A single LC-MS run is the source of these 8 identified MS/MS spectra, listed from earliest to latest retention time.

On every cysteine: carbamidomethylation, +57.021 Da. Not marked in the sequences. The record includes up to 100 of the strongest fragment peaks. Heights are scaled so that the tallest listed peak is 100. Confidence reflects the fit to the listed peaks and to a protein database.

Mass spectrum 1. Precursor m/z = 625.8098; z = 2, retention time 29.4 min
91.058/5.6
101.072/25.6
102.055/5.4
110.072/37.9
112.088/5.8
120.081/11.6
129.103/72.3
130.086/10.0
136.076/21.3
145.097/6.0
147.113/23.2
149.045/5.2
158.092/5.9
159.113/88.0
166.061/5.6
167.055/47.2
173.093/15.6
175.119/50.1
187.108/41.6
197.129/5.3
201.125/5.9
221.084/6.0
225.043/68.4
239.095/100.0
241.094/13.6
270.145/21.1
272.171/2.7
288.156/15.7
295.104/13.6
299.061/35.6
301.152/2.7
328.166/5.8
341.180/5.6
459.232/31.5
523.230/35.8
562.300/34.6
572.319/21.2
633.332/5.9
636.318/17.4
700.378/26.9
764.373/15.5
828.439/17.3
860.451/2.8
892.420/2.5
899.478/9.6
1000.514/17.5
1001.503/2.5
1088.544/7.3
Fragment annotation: 175.119 -> y1 +R, 523.230 -> y5, 636.318 -> y6 +I, 764.373 -> y7 +Q, 187.108 -> b2 +SV, 288.156 -> b3 +T, 158.092 -> y1-NH3, 459.232 -> y5-CH4SO, 572.319 -> y6-CH4SO, 700.378 -> y7-CH4SO, 828.439 -> y8-CH4SO, 1000.514 -> y10-CH4SO, 270.145 -> b3-H2O, 341.180 -> b4-H2O, 159.113 -> a2, 301.152 -> int(TAQ), 101.072 -> Q immonium, 112.088 -> R-NH3 immonium
Peptide matches: {"SVTAQQIGSGM[Oxidation]R": 0.99}

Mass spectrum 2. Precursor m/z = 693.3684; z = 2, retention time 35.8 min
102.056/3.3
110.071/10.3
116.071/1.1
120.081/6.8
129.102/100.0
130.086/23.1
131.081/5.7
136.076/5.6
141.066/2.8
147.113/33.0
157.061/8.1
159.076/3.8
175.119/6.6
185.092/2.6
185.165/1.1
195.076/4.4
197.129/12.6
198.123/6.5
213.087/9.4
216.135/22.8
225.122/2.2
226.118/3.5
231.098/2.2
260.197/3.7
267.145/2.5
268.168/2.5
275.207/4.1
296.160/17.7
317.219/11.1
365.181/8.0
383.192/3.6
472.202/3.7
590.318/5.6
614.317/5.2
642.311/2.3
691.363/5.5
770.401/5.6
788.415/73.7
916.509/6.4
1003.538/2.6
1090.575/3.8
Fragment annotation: 147.113 -> y1 +K, 260.197 -> y2 +L, 317.219 -> y3 +G, 590.318 -> y6 +GSE, 691.363 -> y7 +T, 788.415 -> y8 +P, 916.509 -> y9 +K, 1003.538 -> y10 +S, 1090.575 -> y11 +S, 225.122 -> b2 +[Gln->pyro-Glu]-QI, 296.160 -> b3 +A, 383.192 -> b4 +S, 129.102 -> y1-H2O, 130.086 -> y1-NH3, 770.401 -> y8-H2O, 365.181 -> b4-H2O, 197.129 -> a2, 268.168 -> a3, 131.081 -> int(AS-CO), 141.066 -> int(AS-H2O), 159.076 -> int(AS), 198.123 -> int(SK-H2O), 216.135 -> int(SK), 472.202 -> int(PTGSE), 102.056 -> E immonium
Peptide matches: {"[Gln->pyro-Glu]-QIASSKPTGSEGLK": 0.99}

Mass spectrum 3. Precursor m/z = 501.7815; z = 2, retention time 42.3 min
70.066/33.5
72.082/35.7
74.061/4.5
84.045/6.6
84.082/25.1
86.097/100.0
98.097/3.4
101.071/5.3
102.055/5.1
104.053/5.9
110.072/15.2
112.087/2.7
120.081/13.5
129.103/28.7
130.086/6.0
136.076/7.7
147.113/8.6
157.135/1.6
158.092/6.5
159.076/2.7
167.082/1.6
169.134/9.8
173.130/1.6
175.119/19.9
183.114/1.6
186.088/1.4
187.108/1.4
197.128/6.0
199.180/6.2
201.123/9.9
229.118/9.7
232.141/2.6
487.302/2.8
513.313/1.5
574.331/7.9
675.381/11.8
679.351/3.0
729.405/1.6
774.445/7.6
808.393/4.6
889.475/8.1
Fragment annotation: 175.119 -> y1 +R, 487.302 -> y4 +QIA, 574.331 -> y5 +S, 675.381 -> y6 +T, 774.445 -> y7 +V, 889.475 -> y8 +D, 229.118 -> b2 +ID, 158.092 -> y1-NH3, 201.123 -> a2, 72.082 -> V immonium, 74.061 -> T immonium, 84.045 -> Q-NH3 immonium, 86.097 -> L/I immonium, 101.071 -> Q immonium, 112.087 -> R-NH3 immonium
Peptide matches: {"IDVTSQIAR": 0.99}

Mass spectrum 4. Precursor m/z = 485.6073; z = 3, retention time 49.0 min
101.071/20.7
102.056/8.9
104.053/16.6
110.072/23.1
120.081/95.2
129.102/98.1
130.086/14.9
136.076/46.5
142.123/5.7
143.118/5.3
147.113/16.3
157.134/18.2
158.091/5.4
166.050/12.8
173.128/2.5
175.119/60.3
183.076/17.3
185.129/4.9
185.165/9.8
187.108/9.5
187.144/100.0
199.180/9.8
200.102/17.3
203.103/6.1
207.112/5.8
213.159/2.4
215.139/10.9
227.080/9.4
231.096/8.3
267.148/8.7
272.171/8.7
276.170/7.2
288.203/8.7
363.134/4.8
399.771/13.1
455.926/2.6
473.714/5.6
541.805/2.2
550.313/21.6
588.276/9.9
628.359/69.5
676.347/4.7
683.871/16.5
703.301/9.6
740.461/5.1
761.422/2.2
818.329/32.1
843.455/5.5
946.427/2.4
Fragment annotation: 175.119 -> y1 +R, 288.203 -> y2 +L, 399.771 -> y6^2, 550.313 -> y9^2 +EGD, 628.359 -> y11^2 +GV, 200.102 -> b2 +AQ, 158.091 -> y1-NH3, 541.805 -> y9-NH3^2, 683.871 -> y12-NH3^2, 183.076 -> b2-NH3, 101.071 -> Q immonium, 102.056 -> E immonium
Peptide matches: {"AQGVEGDRLQLLR": 0.90}

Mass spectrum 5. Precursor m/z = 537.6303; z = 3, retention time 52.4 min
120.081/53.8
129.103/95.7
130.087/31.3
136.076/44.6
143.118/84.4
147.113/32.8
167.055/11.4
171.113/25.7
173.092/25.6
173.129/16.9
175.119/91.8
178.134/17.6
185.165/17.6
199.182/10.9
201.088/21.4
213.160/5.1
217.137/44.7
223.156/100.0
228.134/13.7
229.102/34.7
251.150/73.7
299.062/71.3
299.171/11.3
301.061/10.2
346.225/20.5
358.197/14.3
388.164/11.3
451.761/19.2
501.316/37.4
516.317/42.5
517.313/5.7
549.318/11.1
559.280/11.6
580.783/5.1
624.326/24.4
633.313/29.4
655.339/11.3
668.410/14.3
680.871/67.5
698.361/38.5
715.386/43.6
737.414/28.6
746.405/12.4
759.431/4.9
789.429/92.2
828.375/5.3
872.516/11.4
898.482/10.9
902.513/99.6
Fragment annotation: 175.119 -> y1 +R, 715.386 -> y6, 358.197 -> y6^2, 624.326 -> y11^2, 680.871 -> y12^2 +L, 737.414 -> y13^2 +L, 251.150 -> b2 +HL, 549.318 -> b5 +LNA, 698.361 -> y6-NH3, 898.482 -> y8-NH3, 346.225 -> b3-H2O, 223.156 -> a2, 299.171 -> int(LNA), 120.081 -> F immonium
Peptide matches: {"HLLNAFSLPASERR": 0.90}

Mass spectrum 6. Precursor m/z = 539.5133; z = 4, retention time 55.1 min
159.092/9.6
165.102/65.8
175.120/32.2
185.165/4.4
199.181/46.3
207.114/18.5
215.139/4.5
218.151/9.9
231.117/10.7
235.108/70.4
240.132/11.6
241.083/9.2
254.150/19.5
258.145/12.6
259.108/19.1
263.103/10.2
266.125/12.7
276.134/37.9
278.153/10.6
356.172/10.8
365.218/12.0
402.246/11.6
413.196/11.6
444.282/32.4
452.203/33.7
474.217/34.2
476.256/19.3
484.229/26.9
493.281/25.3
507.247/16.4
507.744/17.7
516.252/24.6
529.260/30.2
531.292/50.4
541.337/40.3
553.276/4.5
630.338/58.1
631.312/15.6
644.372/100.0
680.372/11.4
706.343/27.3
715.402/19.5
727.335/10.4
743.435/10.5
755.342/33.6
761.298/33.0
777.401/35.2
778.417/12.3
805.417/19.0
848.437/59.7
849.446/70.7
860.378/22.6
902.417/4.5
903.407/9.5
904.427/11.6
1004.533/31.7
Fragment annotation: 218.151 -> y2 +AK, 365.218 -> y3 +F, 493.281 -> y4 +Q, 630.338 -> y5 +H, 777.401 -> y6 +F, 848.437 -> y7 +A, 1004.533 -> y9 +GV, 276.134 -> b2 +FQ, 476.256 -> y4-NH3, 259.108 -> b2-NH3, 356.172 -> int(AFH), 413.196 -> int(FHQ), 484.229 -> int(AFHQ)
Peptide matches: {"FQEQKTEEMGVAFHQFAK": 0.90}

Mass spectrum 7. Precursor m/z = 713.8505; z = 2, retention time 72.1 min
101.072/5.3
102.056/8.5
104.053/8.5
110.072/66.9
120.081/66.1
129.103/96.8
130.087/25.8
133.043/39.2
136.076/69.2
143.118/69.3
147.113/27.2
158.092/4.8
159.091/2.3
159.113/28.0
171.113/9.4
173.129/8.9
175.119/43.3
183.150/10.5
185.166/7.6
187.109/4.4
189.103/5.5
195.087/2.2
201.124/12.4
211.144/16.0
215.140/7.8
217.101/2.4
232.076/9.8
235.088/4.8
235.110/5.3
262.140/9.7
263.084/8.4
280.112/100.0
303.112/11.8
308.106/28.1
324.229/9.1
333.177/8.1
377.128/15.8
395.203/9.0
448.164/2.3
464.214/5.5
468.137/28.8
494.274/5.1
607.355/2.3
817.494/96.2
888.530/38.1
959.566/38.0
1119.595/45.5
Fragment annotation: 175.119 -> y1 +R, 395.203 -> y3 +GY, 494.274 -> y4 +V, 607.355 -> y5 +L, 817.494 -> y7 +PL, 888.530 -> y8 +A, 959.566 -> y9 +A, 1119.595 -> y10 +C, 308.106 -> b2 +CF, 468.137 -> b3 +C, 158.092 -> y1-NH3, 133.043 -> a1, 280.112 -> a2, 183.150 -> int(PL-CO), 211.144 -> int(PL), 232.076 -> int(CA), 303.112 -> int(CAA), 324.229 -> int(PLL), 120.081 -> F immonium, 136.076 -> Y immonium
Peptide matches: {"CFCAAPLLVGYR": 0.99}

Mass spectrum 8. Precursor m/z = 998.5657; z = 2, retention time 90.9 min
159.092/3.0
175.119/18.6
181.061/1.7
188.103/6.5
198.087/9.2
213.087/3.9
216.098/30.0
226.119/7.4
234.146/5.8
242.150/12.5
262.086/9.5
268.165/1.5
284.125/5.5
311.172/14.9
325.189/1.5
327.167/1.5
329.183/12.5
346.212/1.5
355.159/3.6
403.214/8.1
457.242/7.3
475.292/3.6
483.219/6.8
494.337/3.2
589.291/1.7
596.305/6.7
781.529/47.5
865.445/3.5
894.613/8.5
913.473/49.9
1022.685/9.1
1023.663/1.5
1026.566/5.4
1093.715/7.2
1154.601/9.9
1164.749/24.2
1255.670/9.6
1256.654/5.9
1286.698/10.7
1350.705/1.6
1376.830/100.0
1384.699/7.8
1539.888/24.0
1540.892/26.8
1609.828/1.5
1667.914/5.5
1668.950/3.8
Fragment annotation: 175.119 -> y1 +R, 781.529 -> y7, 894.613 -> y8 +I, 1093.715 -> y10 +AQ, 1164.749 -> y11 +A, 1376.830 -> y13 +PD, 1539.888 -> y14 +Y, 216.098 -> b2 +NT, 329.183 -> b3 +L, 457.242 -> b4 +Q, 198.087 -> b2-H2O, 311.172 -> b3-H2O, 188.103 -> a2, 213.087 -> int(PD), 242.150 -> int(LQ), 268.165 -> int(IPG), 284.125 -> int(PDA), 355.159 -> int(PDAA), 483.219 -> int(PDAAQ), 494.337 -> int(PGILI), 596.305 -> int(PDAAQI), 1540.892 -> y14 M+1
Peptide matches: {"NTLQYPDAAQIPGILIIR": 0.99}

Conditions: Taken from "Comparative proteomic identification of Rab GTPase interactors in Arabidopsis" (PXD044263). Sample: Arabidopsis thaliana. The study sought candidate interactors of post-Golgi Rab GTPases in Arabidopsis roots. GFP-tagged RAB-A5c, RAB-A2a and RAB-G3f were pulled down with anti-GFP beads from crosslinked microsomes, with untagged wild-type Col-0 plants as control, about three replicates per line. Interactor lists were ranked by comparing the proteomes. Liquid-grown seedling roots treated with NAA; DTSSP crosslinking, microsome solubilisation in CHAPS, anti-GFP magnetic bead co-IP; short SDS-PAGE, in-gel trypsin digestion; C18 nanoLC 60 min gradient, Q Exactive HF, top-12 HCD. Sample details: strain: Col-0; material: roots; treatment: naphthyl acetic acid; dose: 5 µM; time: 3 days after treatment (17 days growth); medium: 0.3x Murashige and Skoog, 1% sucrose, liquid; extract: anti-GFP co-immunoprecipitation of crosslinked microsomes. Proteolysis was carried out with trypsin.